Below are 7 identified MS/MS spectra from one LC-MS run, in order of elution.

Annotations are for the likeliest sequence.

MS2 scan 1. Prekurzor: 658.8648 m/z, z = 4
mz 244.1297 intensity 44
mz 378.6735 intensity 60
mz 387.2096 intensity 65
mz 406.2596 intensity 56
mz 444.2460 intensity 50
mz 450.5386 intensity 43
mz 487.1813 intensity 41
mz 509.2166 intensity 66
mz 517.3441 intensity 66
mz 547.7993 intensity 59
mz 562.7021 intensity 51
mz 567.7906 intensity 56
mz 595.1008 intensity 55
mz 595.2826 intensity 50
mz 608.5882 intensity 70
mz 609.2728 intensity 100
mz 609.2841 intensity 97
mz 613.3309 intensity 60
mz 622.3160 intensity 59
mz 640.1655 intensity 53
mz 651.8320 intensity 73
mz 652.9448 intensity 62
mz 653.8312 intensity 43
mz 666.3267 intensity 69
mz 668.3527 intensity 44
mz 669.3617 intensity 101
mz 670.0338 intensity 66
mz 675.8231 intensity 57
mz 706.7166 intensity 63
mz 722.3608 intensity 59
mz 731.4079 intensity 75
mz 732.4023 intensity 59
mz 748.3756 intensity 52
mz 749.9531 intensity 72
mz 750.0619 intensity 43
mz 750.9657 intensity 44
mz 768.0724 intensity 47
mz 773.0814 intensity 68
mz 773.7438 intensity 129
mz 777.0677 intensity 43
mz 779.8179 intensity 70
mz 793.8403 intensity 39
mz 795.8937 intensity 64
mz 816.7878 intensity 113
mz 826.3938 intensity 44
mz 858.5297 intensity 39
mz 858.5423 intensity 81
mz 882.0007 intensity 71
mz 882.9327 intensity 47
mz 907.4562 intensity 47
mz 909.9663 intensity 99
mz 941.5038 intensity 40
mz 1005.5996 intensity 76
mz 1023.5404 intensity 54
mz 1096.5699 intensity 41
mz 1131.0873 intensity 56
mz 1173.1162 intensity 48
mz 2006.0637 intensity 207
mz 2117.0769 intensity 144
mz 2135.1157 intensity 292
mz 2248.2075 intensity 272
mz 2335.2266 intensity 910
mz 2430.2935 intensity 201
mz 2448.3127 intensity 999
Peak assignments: y4 517.3441 | y7 858.5297 | y8 1005.5996 | y14++ 882.0007 | y16 2006.0637 | y16+++ 669.3617 | y17 2135.1157 | y18 2248.2075 | y18+++ 750.0619 | y19 2335.2266 | y20 2448.3127 | y20+++ 816.7878 | b17+++ 668.3527 | y17-H2O 2117.0769 | y20-H2O 2430.2935
Top hit: AIISLENEEHQHILFDLIIKEK
Certainty: 90%
Lower-ranked matches: n/a
Precursor mass error: +1.1 ppm; Cleavages seen: 10 of 21; Precursor neutral mass: 2631.430 Da; Order not shown by the fragments: A1-I2, N7-E8, E9-L14, D16-L17, I19-K22

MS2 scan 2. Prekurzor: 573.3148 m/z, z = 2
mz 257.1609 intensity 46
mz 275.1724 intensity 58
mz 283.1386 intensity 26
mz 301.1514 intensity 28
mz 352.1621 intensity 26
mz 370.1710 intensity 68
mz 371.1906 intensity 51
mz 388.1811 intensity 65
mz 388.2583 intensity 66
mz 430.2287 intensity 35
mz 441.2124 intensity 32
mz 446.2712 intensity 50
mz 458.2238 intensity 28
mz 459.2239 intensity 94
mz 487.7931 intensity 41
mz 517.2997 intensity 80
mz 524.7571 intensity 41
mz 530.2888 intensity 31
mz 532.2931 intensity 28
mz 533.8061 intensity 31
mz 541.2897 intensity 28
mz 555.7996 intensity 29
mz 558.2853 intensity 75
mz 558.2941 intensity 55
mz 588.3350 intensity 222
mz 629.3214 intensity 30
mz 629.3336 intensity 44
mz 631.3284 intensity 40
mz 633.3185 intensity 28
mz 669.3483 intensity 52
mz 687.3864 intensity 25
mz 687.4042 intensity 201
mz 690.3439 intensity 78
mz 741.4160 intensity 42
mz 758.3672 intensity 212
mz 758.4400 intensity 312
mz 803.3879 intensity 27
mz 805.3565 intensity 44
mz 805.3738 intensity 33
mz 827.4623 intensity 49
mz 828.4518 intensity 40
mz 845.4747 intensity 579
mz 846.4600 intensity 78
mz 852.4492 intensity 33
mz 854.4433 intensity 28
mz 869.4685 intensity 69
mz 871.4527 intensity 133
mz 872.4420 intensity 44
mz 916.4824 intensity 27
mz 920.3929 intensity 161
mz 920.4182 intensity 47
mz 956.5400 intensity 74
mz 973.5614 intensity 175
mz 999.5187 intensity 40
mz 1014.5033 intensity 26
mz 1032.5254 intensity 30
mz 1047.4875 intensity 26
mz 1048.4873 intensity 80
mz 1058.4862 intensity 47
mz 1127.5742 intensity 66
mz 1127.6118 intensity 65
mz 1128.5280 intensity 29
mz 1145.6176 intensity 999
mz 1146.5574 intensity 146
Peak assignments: y2 275.1724 | y3 388.2583 | y4 517.2997 | y5 588.3350 | y6 687.4042 | y7 758.4400 | y8 845.4747 | y9 973.5614 | b3 301.1514 | b4 388.1811 | b5 459.2239 | b6 558.2853 | b7 629.3214 | b8 758.3672 | b9 871.4527 | b10 999.5187 | y2-H2O 257.1609 | y7-NH3 741.4160 | y8-H2O 827.4623 | y8-NH3 828.4518 | y9-NH3 956.5400 | b3-H2O 283.1386 | b4-H2O 370.1710 | b5-H2O 441.2124 | precursor 1145.6176 | int. EIQ 371.1906
Top hit: GDKSAVAEIQK
Certainty: 99%
Lower-ranked matches: n/a
Precursor mass error: +5.4 ppm; Cleavages seen: 9 of 10; Precursor neutral mass: 1144.615 Da; Order not shown by the fragments: G1-D2

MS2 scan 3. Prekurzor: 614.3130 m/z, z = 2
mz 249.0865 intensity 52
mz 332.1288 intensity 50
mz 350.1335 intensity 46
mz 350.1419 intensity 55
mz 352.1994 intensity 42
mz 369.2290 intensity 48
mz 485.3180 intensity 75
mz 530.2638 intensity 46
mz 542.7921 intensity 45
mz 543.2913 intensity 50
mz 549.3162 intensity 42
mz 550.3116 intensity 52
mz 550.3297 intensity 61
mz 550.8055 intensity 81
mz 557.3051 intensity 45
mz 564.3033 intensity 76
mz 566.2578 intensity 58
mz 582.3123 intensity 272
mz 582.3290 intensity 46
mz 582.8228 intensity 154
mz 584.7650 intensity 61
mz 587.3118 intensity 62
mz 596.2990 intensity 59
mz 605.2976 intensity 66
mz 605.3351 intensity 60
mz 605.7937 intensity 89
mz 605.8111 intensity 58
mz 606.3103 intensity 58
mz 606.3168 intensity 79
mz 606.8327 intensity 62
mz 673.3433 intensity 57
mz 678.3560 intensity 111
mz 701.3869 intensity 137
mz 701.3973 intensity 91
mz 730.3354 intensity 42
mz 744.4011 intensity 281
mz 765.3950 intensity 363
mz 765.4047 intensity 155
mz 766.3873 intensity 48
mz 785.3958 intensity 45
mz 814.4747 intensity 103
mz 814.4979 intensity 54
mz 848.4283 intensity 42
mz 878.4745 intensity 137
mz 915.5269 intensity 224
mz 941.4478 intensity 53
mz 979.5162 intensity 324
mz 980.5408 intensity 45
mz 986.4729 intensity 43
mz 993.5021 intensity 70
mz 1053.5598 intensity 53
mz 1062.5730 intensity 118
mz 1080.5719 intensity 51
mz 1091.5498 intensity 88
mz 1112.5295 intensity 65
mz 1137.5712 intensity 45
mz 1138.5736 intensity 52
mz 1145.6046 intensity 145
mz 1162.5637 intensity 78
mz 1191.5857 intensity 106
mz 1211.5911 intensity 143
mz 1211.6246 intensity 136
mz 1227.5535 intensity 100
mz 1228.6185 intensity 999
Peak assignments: y4 549.3162 | y5 678.3560 | y6 765.3950 | y7 878.4745 | y8 979.5162 | y9 1080.5719 | b2 249.0865 | b3 350.1419 | y4-CH4SO 485.3180 | y6-CH4SO 701.3973 | y7-CH4SO 814.4747 | y8-CH4SO 915.5269 | y9-H2O 1062.5730 | b3-H2O 332.1288 | precursor-H2O++ 605.2976 | precursor-NH3++ 605.7937
Top hit: M(ox)TTLSEVM(ox)RK
Certainty: 99%
Lower-ranked matches: n/a
Precursor mass error: +9.4 ppm; Cleavages seen: 6 of 9; Precursor neutral mass: 1226.611 Da; Order not shown by the fragments: V7-K10

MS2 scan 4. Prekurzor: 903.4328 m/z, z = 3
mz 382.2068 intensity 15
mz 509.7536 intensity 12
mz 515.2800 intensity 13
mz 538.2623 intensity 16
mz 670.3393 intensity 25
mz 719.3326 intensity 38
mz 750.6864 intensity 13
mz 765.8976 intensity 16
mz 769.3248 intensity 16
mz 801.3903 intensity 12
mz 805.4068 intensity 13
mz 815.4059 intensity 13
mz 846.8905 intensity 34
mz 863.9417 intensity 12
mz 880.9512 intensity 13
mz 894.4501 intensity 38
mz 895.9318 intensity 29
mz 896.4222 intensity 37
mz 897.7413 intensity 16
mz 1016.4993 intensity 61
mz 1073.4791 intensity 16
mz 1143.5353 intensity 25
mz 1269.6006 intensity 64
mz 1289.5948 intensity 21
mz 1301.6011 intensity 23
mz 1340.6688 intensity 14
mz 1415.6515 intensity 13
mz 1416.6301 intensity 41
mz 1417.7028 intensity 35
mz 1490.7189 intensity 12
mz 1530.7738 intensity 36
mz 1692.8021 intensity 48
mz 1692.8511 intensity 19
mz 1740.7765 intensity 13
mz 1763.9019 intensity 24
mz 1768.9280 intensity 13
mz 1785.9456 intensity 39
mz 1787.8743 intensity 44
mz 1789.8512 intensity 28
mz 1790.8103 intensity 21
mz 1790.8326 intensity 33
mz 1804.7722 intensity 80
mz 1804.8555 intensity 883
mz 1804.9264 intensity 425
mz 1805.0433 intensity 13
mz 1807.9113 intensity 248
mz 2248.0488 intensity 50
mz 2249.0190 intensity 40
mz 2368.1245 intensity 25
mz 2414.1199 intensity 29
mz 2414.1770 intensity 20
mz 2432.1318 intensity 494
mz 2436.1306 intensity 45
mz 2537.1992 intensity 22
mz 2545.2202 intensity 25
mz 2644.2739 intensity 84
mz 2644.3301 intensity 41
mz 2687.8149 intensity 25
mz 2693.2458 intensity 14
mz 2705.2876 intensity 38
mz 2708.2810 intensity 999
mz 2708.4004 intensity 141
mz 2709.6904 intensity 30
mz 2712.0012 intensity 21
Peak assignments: y7 805.4068 | y9 1016.4993 | y12 1289.5948 | y13 1417.7028 | y14 1530.7738 | y14++ 765.8976 | y20 2248.0488 | y22 2432.1318 | y23 2545.2202 | b15 1692.8021 | b15++ 846.8905 | b16 1789.8512 | y22-CH4SO 2368.1245 | y22-H2O 2414.1199 | precursor-NH3+++ 897.7413 | precursor 2708.2810
Top hit: YLPSPM(ox)DKDDIKGTDPNTDAEITR
Certainty: 90%
Lower-ranked matches: n/a
Precursor mass error: +4.4 ppm; Cleavages seen: 9 of 23; Precursor neutral mass: 2707.277 Da; Order not shown by the fragments: P3-S4, P5-D10, G13-D15, T18-R24

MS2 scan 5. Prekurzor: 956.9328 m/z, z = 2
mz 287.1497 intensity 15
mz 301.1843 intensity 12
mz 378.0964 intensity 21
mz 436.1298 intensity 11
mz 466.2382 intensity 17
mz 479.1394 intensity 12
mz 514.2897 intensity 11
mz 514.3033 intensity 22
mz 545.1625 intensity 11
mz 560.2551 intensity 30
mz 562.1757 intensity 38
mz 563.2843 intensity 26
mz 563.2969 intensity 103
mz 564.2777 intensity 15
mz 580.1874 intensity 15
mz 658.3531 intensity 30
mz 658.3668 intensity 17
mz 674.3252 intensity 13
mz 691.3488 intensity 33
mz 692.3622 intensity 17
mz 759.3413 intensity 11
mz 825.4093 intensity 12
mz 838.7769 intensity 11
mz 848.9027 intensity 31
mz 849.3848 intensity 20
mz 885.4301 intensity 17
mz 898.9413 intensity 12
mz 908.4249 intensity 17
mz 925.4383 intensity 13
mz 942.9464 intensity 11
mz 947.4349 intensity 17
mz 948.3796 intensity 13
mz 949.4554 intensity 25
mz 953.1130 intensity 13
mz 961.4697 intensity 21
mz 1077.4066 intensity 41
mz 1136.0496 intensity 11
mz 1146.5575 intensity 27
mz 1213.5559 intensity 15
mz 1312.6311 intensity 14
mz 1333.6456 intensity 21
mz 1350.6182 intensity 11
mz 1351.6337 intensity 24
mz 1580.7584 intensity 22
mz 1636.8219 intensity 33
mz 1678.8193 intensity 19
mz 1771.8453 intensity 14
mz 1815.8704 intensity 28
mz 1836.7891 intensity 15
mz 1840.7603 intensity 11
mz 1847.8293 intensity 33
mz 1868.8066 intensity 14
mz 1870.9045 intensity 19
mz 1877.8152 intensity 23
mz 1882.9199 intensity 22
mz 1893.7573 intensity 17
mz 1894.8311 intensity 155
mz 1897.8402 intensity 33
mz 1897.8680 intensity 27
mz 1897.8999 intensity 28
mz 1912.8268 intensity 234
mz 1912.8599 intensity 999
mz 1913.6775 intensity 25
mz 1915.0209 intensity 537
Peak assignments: y3 466.2382 | y4 563.2969 | y5 691.3488 | y11 1351.6337 | y5-NH3 674.3252 | y11-H2O 1333.6456 | b9-NH3 1077.4066 | a2 287.1497
Top hit: QWSC(cam)GFDNVQQPYQR
Certainty: 90%
Lower-ranked matches: n/a
Precursor mass error: +9.8 ppm; Cleavages seen: 4 of 14; Precursor neutral mass: 1911.851 Da; Order not shown by the fragments: Q1-C4, G5-Q10, Y13-R15

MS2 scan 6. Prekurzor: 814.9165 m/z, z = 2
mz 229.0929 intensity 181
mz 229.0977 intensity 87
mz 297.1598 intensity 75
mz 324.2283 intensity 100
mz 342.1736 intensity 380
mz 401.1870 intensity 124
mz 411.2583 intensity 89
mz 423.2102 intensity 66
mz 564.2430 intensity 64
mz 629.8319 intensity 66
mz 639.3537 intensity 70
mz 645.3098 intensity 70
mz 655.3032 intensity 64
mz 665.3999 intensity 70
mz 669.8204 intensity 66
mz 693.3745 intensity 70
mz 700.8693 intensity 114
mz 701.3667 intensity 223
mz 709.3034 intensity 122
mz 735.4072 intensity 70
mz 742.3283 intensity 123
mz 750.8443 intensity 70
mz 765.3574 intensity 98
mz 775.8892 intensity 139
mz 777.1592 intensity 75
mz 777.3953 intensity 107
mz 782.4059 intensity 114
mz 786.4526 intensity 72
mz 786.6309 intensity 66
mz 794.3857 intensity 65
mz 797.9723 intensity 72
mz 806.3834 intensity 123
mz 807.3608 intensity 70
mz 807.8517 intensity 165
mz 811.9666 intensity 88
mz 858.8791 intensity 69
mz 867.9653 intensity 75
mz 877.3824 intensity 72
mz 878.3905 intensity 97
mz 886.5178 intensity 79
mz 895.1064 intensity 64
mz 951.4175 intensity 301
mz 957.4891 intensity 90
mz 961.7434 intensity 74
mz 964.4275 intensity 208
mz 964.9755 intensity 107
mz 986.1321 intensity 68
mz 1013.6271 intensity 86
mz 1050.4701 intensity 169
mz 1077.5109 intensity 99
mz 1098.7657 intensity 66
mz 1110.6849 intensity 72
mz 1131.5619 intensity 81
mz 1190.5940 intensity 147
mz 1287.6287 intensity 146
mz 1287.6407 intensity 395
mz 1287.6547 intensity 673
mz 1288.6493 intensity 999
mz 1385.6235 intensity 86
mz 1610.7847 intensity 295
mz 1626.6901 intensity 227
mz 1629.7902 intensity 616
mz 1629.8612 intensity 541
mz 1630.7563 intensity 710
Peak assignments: y8 877.3824 | y9 964.4275 | y10 1077.5109 | y11 1190.5940 | y12 1287.6407 | y13++ 700.8693 | b2 229.0929 | b3 342.1736 | b6 665.3999 | b7-NH3 735.4072 | precursor-NH3++ 806.3834
Top hit: NNIPIISGDENESVK
Certainty: 90%
Lower-ranked matches: n/a
Precursor mass error: +8.0 ppm; Cleavages seen: 6 of 14; Precursor neutral mass: 1627.818 Da; Order not shown by the fragments: G8-K15

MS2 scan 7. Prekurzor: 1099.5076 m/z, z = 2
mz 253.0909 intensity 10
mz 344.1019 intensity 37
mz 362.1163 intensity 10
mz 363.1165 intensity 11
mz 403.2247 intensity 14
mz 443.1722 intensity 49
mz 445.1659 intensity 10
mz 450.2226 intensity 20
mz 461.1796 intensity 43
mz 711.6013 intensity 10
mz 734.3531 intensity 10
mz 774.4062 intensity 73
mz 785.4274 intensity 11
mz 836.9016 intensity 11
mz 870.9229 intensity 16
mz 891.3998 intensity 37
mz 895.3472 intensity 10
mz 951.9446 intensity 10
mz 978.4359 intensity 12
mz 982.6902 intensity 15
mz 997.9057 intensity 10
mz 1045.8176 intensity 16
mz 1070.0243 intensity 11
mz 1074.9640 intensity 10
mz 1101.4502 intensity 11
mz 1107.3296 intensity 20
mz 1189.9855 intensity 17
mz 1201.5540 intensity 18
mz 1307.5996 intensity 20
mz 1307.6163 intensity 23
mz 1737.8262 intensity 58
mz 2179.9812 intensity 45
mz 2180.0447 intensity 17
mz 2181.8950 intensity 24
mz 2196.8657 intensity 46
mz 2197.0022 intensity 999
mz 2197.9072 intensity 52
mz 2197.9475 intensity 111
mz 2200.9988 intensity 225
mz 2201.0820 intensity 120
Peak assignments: y4 450.2226 | y7 774.4062 | y12 1307.5996 | y16 1737.8262 | b3 362.1163 | b4 461.1796 | b8 891.3998 | b9 978.4359 | b3-H2O 344.1019 | b4-H2O 443.1722
Top hit: NC(cam)SVPYGISSETEPNISSTR
Certainty: 90%
Lower-ranked matches: n/a
Precursor mass error: +2.2 ppm; Cleavages seen: 6 of 19; Precursor neutral mass: 2197.001 Da; Order not shown by the fragments: N1-S3, P5-I8, S10-E13, P14-I16, S17-R20

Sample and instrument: The sample derives from Chryseobacterium nematophagum. The sample: material: culture supernatant (secreted proteins); time: overnight culture; extract: TCA precipitation. Enzyme used for proteolysis: trypsin. For these measurements the instrument was timsTOF HT.